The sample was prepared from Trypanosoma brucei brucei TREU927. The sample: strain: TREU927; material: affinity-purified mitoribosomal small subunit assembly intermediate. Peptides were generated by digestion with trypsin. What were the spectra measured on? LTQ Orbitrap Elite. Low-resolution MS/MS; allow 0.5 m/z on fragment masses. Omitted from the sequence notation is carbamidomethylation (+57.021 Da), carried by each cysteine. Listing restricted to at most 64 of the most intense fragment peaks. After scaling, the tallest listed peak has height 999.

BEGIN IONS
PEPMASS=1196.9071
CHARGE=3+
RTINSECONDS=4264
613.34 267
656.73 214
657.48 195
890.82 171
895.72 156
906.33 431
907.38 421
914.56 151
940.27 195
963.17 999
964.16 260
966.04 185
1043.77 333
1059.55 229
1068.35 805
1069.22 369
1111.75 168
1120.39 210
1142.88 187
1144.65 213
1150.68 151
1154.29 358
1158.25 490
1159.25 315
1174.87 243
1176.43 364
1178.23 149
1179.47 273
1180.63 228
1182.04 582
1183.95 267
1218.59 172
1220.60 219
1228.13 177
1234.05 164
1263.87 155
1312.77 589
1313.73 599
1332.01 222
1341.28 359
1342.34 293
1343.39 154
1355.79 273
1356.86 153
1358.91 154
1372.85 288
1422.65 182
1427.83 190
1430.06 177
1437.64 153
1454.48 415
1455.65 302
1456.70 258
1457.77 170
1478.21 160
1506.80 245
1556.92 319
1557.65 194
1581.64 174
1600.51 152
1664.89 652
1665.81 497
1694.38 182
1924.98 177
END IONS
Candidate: VCTAHDGNENDQLPIPSAIEDPDWLQHFTLR [highly likely, 90%]
Chemical formula: C156H234N44O52S
Theoretical neutral mass: 3587.6739 Da
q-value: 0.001
Species: Trypanosoma brucei
Neutral mass: 3587.699 Da
Marked peaks: 914.56 is y(7)+ or y(15)++, 963.17 is y(16)++, 1068.35 is y(18)++, 1312.77 is y(10)+, 1358.91 is y(23)-H2O++, 1427.83 is y(11)+, 1437.64 is b(13)-NH3+, 1454.48 is b(13)+, 1455.65 is b(13)+ M+1, 1556.92 is y(12)+, 1664.89 is b(15)+, 1665.81 is b(15)+ M+1, 1924.98 is y(16)+